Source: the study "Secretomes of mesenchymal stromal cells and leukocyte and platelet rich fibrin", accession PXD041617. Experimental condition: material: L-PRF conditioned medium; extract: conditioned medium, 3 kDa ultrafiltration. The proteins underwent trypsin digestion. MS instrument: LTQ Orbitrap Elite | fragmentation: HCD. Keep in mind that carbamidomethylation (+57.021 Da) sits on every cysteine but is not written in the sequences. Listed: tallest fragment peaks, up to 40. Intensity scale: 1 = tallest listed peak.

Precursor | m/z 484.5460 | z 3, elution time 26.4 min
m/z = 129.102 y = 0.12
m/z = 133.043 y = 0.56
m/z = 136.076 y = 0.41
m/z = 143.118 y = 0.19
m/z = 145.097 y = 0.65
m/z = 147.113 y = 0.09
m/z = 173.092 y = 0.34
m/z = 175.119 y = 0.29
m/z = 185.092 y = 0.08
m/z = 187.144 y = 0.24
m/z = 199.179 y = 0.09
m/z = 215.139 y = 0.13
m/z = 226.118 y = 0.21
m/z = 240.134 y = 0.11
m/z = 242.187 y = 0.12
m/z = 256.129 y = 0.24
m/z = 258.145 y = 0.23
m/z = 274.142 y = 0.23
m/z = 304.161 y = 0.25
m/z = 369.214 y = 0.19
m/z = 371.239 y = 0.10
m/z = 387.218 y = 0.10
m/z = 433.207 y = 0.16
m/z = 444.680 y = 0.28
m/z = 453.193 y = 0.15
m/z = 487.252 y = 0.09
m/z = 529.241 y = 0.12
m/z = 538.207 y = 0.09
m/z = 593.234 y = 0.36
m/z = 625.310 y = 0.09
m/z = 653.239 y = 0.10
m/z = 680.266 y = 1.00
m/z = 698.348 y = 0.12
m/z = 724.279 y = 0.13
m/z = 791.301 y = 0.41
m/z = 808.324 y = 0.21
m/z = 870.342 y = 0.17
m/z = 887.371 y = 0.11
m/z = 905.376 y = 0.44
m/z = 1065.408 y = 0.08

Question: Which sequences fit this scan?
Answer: TATLCPQSCEER (very high, 99%)

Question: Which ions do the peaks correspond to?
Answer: y1 at 175.119; y2 at 304.161; y3 at 433.207; y4 at 593.234; y5 at 680.266; y6 at 808.324; y7 at 905.376; y7++ at 453.193; y8 at 1065.408; b2 at 173.092; b3 at 274.142; y6-NH3 at 791.301; y7-H2O at 887.371; y7-NH3++ at 444.680; b3-H2O at 256.129; b4-H2O at 369.214; b5-H2O at 529.241; a2 at 145.097; internal-TL-CO at 187.144; internal-TL at 215.139; internal-PQ at 226.118; imm C(cam) at 133.043

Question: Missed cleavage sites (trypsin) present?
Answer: Missed sites: 0.

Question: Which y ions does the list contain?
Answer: y1, y2, y3, y4, y5, y6, y7 and y8.